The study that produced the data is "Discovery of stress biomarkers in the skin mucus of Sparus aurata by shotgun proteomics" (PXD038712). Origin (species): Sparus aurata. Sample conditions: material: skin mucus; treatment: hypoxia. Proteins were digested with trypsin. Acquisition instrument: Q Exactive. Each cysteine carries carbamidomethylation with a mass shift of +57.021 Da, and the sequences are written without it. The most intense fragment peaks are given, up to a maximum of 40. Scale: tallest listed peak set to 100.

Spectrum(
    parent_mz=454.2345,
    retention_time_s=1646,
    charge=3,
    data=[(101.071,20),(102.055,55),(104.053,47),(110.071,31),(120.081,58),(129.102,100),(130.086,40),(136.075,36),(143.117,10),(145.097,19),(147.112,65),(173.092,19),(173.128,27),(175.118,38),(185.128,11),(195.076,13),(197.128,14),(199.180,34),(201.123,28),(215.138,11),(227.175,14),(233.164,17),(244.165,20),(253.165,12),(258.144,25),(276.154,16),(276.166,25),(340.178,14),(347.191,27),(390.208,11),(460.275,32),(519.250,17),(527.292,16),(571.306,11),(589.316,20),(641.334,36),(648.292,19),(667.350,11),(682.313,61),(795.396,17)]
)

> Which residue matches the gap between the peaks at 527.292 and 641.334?
Difference 114.042, in line with asparagine (N) (residue mass 114.043).

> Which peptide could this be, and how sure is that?
1) LRQENMELAEK, near certain

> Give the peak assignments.
147.11 y1 +K, 276.15 y2 +E, 347.19 y3 +A, 460.28 y4 +L, 589.32 y5 +E, 527.29 b4, 641.33 b5 +N, 129.10 y1-H2O, 130.09 y1-NH3, 258.14 y2-H2O, 571.31 y5-H2O, 253.17 b2-NH3, 101.07 immonium Q, 102.06 immonium E, 104.05 immonium M

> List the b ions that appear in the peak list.
b4 and b5.